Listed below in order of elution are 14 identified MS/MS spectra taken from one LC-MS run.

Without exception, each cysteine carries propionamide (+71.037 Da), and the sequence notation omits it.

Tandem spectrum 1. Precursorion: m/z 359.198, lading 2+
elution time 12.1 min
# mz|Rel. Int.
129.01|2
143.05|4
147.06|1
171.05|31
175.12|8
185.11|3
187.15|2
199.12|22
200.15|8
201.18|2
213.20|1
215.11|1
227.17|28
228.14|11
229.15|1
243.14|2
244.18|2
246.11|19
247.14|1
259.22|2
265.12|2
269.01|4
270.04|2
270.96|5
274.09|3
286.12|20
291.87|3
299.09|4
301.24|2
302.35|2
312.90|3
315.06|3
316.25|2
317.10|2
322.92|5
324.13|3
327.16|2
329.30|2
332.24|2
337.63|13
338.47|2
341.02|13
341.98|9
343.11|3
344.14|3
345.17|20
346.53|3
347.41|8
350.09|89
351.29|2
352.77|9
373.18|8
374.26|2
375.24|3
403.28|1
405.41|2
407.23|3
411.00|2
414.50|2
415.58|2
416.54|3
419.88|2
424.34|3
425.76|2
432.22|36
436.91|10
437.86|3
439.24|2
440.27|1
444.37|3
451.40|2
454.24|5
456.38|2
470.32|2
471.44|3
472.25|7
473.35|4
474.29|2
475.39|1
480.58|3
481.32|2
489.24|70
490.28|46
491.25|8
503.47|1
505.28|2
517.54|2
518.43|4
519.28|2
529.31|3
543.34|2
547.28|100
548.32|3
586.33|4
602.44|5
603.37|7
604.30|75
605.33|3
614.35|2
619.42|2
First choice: LGDSVAR 0.99
Matched intensity: 51%
Peaks accounted for: 547.28 [y5] | 350.09 [precursor-18^2] | 604.30 [y6] | 432.22 [y4] | 171.05 [b2] | 345.17 [y3] | 286.12 [b3] | 246.11 [y2] | 175.12 [y1] | 373.18 [b4] | 472.25 [b5] | 454.24 [b5-18] | 586.33 [y6-18] | 605.33 [y6 iso1] | 529.31 [y5-18] | 548.32 [y5 iso1] | 543.34 [b6] | 327.16 [y3-18] | 374.26 [b4 iso1]

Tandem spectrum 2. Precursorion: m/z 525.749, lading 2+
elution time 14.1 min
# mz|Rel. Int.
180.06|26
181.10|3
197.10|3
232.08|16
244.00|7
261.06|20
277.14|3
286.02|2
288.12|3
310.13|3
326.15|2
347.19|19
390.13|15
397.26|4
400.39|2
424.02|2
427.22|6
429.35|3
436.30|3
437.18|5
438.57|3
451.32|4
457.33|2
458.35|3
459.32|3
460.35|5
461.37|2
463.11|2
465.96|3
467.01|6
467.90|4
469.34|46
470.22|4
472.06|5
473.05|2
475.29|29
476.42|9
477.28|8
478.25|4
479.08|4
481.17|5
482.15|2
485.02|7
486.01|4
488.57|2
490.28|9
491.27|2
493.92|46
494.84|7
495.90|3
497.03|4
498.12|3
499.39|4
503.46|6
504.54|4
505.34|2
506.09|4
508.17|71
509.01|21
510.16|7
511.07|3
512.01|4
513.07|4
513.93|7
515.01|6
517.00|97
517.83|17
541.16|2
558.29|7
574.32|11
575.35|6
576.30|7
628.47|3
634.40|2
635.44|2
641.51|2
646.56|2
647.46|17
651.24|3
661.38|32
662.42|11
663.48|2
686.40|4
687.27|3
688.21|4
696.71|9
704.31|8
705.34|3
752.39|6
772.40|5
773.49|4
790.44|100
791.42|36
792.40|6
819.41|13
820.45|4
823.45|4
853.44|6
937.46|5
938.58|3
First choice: IM[Oxidation]ESVQDGR 0.99
Matched intensity: 51%
Peaks accounted for: 790.44 [y7] | 517.00 [precursor-18^2] | 469.34 [y8^2] | 791.42 [y7 iso1] | 661.38 [y6] | 475.29 [y4] | 261.06 [b2] | 347.19 [y3] | 232.08 [y2] | 390.13 [b3] | 819.41 [b7] | 662.42 [y6 iso1] | 574.32 [y5] | 476.42 [y4 iso1] | 704.31 [b6] | 576.30 [b5] | 558.29 [b5-18] | 937.46 [y8] | 772.40 [y7-18] | 820.45 [b7 iso1] | 686.40 [b6-18] | 705.34 [b6 iso1] | 938.58 [y8 iso1]

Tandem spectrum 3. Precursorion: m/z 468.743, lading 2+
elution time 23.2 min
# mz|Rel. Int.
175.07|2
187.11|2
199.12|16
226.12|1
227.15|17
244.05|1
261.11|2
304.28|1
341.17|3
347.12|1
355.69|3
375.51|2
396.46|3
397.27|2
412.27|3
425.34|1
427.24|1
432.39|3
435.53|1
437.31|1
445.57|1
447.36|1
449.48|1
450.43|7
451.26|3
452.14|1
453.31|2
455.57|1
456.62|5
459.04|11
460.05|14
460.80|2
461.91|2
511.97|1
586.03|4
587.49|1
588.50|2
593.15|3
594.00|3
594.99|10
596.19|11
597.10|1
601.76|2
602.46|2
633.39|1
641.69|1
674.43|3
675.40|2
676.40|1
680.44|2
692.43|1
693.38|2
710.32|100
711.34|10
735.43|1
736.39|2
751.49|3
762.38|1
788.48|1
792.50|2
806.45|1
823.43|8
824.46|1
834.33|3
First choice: ILNEYER 0.98
Matched intensity: 62%
Peaks accounted for: 710.32 [y5] | 227.15 [b2] | 199.12 [a2] | 460.05 [precursor-18^2] | 596.19 [y4] | 711.34 [y5 iso1] | 823.43 [y6] | 341.17 [b3] | 412.27 [y6^2] | 355.69 [y5^2] | 175.07 [y1] | 597.10 [y4 iso1] | 824.46 [y6 iso1]

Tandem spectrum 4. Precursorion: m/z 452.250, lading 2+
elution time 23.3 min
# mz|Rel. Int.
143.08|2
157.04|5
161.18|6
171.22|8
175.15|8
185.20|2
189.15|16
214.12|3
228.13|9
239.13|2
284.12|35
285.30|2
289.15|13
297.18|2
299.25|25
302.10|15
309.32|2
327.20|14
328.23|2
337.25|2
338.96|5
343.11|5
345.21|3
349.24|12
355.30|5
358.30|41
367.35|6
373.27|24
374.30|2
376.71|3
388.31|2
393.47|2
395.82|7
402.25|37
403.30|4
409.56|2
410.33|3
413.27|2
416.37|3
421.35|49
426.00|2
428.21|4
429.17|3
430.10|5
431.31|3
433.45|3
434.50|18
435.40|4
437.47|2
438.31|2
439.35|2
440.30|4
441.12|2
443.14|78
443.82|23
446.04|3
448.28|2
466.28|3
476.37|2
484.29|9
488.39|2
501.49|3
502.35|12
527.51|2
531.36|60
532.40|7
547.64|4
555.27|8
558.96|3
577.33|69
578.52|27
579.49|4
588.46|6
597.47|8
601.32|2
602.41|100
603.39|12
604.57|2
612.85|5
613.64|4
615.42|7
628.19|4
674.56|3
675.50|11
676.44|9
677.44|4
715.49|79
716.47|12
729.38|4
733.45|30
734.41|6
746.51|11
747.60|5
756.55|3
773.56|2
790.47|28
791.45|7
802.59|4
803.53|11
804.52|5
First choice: TSLAEINR 0.99
Matched intensity: 54%
Peaks accounted for: 602.41 [y5] | 715.49 [y6] | 443.14 [precursor-18^2] | 531.36 [y4] | 358.30 [y6^2] | 402.25 [y3] | 284.12 [b3-18] | 373.27 [b4] | 189.15 [b2] | 302.10 [b3 or y5^2] | 289.15 [y2] | 603.39 [y5 iso1] | 716.47 [y6 iso1] | 502.35 [b5] | 349.24 [y6-18^2] | 484.29 [b5-18] | 175.15 [y1] | 171.22 [b2-18] | 597.47 [b6-18] | 532.40 [y4 iso1] | 615.42 [b6] | 161.18 [a2] | 355.30 [b4-18] | 729.38 [b7] | 802.59 [y7] | 403.30 [y3 iso1] | 374.30 [b4 iso1]

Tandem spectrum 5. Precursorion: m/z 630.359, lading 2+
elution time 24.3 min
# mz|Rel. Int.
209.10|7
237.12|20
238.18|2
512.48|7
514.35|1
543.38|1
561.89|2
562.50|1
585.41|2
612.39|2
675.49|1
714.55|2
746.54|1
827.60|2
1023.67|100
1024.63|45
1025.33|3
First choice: HVPVIEAPAQAK 0.99
Matched intensity: 94%
Peaks accounted for: 1023.67 [y10] | 1024.63 [y10 iso1] | 237.12 [b2] | 512.48 [y10^2] | 209.10 [a2] | 585.41 [y6] | 561.89 [y11^2] | 675.49 [b6] | 514.35 [y5] | 746.54 [b7]

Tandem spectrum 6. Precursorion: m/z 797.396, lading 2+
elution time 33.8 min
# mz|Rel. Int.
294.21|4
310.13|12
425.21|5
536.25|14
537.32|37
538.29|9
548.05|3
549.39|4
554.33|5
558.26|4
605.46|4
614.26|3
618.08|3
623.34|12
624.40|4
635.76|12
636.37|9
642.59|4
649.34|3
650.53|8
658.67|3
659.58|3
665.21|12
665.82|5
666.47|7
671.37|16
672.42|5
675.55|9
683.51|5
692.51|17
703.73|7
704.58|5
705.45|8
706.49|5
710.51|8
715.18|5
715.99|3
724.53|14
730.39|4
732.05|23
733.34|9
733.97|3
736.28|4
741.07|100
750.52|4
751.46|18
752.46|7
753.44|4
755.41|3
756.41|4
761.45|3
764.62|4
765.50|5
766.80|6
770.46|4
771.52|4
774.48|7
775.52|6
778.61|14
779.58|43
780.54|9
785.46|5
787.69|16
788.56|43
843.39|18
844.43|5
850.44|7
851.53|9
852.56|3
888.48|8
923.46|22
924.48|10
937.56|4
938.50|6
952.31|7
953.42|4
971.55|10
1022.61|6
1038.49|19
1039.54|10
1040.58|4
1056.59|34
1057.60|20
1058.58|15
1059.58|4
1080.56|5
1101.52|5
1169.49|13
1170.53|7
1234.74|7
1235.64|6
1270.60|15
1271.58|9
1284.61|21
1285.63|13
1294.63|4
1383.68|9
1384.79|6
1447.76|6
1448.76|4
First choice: IPLTMDGDKSPEYK 0.99
Matched intensity: 52%
Peaks accounted for: 741.07 [y13^2] | 788.56 [precursor-18^2] | 732.05 [y13-18^2] | 923.46 [y8] | 1284.61 [b12] | 1038.49 [y9] | 751.46 [y6] | 843.39 [b8] | 692.51 [y12^2] | 671.37 [b6] | 1270.60 [y11] | 1058.58 [b10] | 536.25 [y4] | 724.53 [b13^2] | 1169.49 [y10] | 1285.63 [b12 iso1] | 310.13 [y2] | 623.34 [y5] | 635.76 [y11^2] | 924.48 [y8 iso1] | 1039.54 [y9 iso1] | 971.55 [b9] | 733.34 [y6-18] | 1271.58 [y11 iso1] | 1383.68 [y12] | 752.46 [y6 iso1] | 1170.53 [y10 iso1] | 1384.79 [y12 iso1] | 1447.76 [b13] | 672.42 [b6 iso1] | 844.43 [b8 iso1] | 425.21 [b4] | 1059.58 [b10 iso1] | 624.40 [y5 iso1] | 1448.76 [b13 iso1]

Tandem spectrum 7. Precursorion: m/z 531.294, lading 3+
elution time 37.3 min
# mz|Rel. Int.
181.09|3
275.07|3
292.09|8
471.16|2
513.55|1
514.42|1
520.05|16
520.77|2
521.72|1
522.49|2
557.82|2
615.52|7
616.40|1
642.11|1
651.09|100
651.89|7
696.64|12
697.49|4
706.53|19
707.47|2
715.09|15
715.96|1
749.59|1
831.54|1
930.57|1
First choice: YQADAIVSQEIVKK 0.99
Matched intensity: 63%
Peaks accounted for: 651.09 [y12^2] | 715.09 [y13^2] | 292.09 [b2] | 615.52 [y11^2] | 522.49 [y9^2] | 930.57 [y8] | 831.54 [y7]

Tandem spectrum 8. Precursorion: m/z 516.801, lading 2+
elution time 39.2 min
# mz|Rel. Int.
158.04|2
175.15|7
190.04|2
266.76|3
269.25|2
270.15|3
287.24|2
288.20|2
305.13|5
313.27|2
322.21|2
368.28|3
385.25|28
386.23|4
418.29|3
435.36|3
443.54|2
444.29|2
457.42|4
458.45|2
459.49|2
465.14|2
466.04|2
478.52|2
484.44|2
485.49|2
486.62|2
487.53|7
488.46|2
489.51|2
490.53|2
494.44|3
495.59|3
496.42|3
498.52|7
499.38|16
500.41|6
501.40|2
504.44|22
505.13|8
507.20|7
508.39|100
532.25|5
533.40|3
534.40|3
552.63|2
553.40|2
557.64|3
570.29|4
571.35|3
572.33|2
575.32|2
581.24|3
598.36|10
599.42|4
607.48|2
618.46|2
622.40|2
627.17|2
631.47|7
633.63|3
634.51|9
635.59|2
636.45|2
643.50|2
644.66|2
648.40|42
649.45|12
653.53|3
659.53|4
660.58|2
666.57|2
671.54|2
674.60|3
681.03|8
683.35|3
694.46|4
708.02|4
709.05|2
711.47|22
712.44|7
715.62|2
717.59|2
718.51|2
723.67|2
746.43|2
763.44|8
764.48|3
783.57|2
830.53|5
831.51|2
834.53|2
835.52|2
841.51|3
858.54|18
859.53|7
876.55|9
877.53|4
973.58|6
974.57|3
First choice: RLDNVLFR 0.99
Matched intensity: 40%
Peaks accounted for: 648.40 [y5] | 385.25 [b3] | 711.47 [b6] | 858.54 [b7] | 499.38 [b4] | 649.45 [y5 iso1] | 598.36 [b5] | 876.55 [y7] | 763.44 [y6] | 712.44 [b6 iso1] | 175.15 [y1] | 500.41 [b4 iso1] | 830.53 [a7] | 877.53 [y7 iso1] | 386.23 [b3 iso1] | 694.46 [b6-17] | 599.42 [b5 iso1] | 435.36 [y3] | 418.29 [y3-17] | 764.48 [y6 iso1] | 368.28 [b3-17] | 270.15 [b2] | 841.51 [b7-17]

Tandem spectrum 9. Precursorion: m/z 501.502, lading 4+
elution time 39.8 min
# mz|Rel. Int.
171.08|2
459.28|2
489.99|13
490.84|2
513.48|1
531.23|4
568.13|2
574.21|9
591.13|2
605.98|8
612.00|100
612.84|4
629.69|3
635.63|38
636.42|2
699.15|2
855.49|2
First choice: VAIEGHTDSDPIKYSGWK 0.90
Matched intensity: 87%
Peaks accounted for: 612.00 [y16^3] | 635.63 [y17^3] | 489.99 [y8^2] | 574.21 [y15^3] | 531.23 [y14^3] | 459.28 [y4-18] | 568.13 [y15-18^3] | 171.08 [b2]

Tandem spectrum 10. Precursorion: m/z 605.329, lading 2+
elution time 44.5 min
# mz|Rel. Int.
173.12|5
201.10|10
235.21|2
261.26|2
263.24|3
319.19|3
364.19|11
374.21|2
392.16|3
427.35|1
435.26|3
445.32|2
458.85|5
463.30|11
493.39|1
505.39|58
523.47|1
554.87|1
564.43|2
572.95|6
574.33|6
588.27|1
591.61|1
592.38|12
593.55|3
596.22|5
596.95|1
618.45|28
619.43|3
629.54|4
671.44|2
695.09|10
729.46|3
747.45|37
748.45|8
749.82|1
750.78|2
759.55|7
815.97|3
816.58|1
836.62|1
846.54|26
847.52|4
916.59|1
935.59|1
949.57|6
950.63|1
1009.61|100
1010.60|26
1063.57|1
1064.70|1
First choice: TVYVEPFINK 0.99
Matched intensity: 84%
Peaks accounted for: 1009.61 [y8] | 505.39 [y8^2] | 747.45 [y6] | 618.45 [y5] | 1010.60 [y8 iso1] | 846.54 [y7] | 592.38 [b5] | 463.30 [b4] | 364.19 [b3] | 201.10 [b2] | 748.45 [y6 iso1] | 949.57 [b8] | 574.33 [b5-18] | 173.12 [a2] | 847.52 [y7 iso1] | 435.26 [a4] | 619.43 [y5 iso1] | 593.55 [b5 iso1] | 729.46 [y6-18] | 445.32 [b4-18] | 261.26 [y2] | 671.44 [b6-18] | 1063.57 [b9] | 950.63 [b8 iso1]

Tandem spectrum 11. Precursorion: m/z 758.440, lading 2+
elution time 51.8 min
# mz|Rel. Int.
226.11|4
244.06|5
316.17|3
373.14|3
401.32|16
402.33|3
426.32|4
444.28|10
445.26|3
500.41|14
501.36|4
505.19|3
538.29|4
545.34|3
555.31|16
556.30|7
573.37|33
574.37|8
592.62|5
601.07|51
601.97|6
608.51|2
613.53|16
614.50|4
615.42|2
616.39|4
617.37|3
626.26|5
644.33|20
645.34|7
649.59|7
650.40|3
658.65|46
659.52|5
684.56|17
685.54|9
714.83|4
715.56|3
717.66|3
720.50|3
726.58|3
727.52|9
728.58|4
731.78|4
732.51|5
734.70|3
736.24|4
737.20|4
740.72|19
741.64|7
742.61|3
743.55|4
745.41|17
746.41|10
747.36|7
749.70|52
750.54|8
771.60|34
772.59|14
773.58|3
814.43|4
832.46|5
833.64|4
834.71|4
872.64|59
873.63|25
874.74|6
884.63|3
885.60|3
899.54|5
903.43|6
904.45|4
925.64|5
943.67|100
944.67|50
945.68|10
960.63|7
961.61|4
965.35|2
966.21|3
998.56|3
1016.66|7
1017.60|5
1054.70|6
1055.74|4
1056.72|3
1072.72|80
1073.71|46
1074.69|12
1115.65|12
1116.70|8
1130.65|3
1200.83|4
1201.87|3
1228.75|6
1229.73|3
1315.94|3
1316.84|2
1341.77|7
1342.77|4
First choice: SLDKEATSALVLIR 0.99
Matched intensity: 80%
Peaks accounted for: 943.67 [y9] | 1072.72 [y10] | 872.64 [y8] | 749.70 [precursor-18^2] | 601.07 [y11^2] | 944.67 [y9 iso1] | 1073.71 [y10 iso1] | 658.65 [y12^2] | 771.60 [y7] | 573.37 [b5] | 873.63 [y8 iso1] | 644.33 [b6] | 684.56 [y6] | 745.41 [b7] | 613.53 [y5] | 555.31 [b5-18] | 401.32 [y3] | 500.41 [y4] | 772.59 [y7 iso1] | 1115.65 [b11] | 746.41 [b7 iso1] | 444.28 [b4] | 727.52 [b7-18] | 685.54 [y6 iso1] | 1116.70 [b11 iso1] | 574.37 [b5 iso1] | 1016.66 [b10] | 1341.77 [b13] | 645.34 [b6 iso1] | 1054.70 [y10-18] | 903.43 [b9] | 1228.75 [b12] | 832.46 [b8] | 925.64 [y9-18] | 1017.60 [b10 iso1] | 614.50 [y5 iso1] | 1342.77 [b13 iso1] | 501.36 [y4 iso1] | 728.58 [b7-18 iso1] | 814.43 [b8-18] | 426.32 [b4-18] | 1200.83 [y11] | 616.39 [a6] | 904.45 [b9 iso1] | 402.33 [y3 iso1] | 545.34 [a5] | 316.17 [b3] | 445.26 [b4 iso1] | 1229.73 [b12 iso1] | 1201.87 [y11 iso1] | 998.56 [b10-18]

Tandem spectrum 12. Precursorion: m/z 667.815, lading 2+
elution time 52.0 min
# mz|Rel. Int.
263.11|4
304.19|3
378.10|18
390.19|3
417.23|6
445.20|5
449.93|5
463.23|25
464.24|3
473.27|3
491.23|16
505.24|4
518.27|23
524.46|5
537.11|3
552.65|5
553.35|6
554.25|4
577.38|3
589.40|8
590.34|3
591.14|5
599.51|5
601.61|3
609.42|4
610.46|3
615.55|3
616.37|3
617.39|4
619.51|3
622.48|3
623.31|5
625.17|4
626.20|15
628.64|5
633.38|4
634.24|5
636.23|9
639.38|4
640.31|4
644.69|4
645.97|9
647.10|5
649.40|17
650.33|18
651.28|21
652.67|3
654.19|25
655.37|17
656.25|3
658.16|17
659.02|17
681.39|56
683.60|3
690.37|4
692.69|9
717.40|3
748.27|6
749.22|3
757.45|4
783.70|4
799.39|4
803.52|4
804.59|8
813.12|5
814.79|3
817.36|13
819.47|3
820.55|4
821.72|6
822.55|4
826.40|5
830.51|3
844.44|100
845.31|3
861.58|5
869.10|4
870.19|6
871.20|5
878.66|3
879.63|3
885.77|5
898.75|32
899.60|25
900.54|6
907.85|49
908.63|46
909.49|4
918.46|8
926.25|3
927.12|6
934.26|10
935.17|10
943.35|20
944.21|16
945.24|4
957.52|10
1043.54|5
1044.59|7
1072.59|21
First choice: FDDIYYTIER 0.99
Matched intensity: 36%
Peaks accounted for: 844.44 [y6] | 681.39 [y5] | 654.19 [b5] | 463.23 [a4] | 518.27 [y4] | 1072.59 [y8] | 378.10 [b3] | 491.23 [b4] | 817.36 [b6] | 957.52 [y7] | 636.23 [b5-18] | 918.46 [b7] | 417.23 [y3] | 826.40 [y6-18] | 263.11 [b2] | 799.39 [b6-18] | 845.31 [y6 iso1] | 304.19 [y2] | 473.27 [b4-18]

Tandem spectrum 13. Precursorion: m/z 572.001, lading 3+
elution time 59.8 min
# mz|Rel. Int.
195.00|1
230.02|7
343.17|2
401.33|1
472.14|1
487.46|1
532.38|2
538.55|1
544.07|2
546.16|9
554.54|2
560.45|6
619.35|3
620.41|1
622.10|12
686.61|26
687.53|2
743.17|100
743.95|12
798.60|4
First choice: TQLEGVLLIKPEAFR 0.90
Matched intensity: 78%
Peaks accounted for: 743.17 [y13^2] | 686.61 [y12^2] | 622.10 [y11^2] | 230.02 [b2] | 619.35 [y5] | 544.07 [y9^2] | 343.17 [b3] | 620.41 [y5 iso1]

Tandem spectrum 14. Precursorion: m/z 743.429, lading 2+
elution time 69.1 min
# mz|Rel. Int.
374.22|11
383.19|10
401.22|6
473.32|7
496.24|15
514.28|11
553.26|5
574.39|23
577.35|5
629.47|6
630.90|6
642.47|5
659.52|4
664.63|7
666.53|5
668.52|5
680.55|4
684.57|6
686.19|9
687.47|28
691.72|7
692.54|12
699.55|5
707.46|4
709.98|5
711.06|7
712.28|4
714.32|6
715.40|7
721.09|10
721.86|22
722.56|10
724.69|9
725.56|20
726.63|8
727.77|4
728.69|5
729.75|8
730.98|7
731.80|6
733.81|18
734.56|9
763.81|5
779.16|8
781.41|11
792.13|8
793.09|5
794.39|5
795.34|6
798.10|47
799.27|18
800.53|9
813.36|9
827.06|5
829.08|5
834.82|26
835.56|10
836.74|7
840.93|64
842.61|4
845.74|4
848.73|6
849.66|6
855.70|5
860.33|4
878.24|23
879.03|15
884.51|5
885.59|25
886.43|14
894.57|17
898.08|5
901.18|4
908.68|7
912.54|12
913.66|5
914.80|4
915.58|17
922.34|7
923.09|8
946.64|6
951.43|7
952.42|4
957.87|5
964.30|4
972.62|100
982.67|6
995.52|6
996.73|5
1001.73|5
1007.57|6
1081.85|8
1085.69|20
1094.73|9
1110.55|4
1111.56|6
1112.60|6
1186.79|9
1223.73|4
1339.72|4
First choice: LDATIGDIITVNIK 0.99
Matched intensity: 34%
Peaks accounted for: 972.62 [y9] | 687.47 [y6] | 574.39 [y5] | 1085.69 [y10] | 915.58 [y8] | 894.57 [b9-18] | 496.24 [b5-18] | 912.54 [b9] | 514.28 [b5] | 374.22 [y3] | 781.41 [b8-18] | 383.19 [b4-18] | 734.56 [precursor-18^2] | 1094.73 [b11-18] | 800.53 [y7] | 1186.79 [y11] | 473.32 [y4] | 995.52 [b10-18] | 401.22 [b4] | 884.51 [a9] | 913.66 [b9 iso1] | 553.26 [b6-18] | 1339.72 [b13]

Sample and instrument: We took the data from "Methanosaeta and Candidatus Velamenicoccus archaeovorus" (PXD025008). Experimental condition: run type: fraction series; organism: Methanosaeta and Candidatus Velamenicoccus archaeovorus (enrichment culture); material: cells; medium: methanogenic medium with limonene as carbon source; fraction: gel slice 10. Proteins were proteolysed with trypsin. Spectra from LTQ Orbitrap Velos, fragmentation method CID. Fragment m/z values are accurate only to about 0.5.